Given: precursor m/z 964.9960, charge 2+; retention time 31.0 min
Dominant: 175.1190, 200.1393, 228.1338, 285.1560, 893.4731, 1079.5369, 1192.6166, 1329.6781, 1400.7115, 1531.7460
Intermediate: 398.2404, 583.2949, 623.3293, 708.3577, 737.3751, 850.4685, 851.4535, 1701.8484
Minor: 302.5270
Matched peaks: 175.1190: y1+ +R; 708.3577: y6+; 893.4731: y8+ +GK; 1079.5369: y10+ +DA; 1192.6166: y11+ +I; 1329.6781: y12+ +H; 1400.7115: y13+ +A; 1531.7460: y14+ +M; 1701.8484: y16+ +GI; 228.1338: b2+ +NI; 285.1560: b3+ +G; 398.2404: b4+ +I; 737.3751: b7+ +MAH; 850.4685: b8+ +I; 583.2949: b6-NH3+; 200.1393: a2+
Match: NIGIMAHIDAGKTTTTER [firm]
Modified residues: none; Elemental formula: C80H137N25O28S; Bond coverage: 10 of 17; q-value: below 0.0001

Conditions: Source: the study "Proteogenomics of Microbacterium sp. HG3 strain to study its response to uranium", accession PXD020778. The biological source of the sample is Microbacterium sp. The sample: strain: HG3. Proteolytic enzyme: trypsin. The instrument was Q Exactive HF.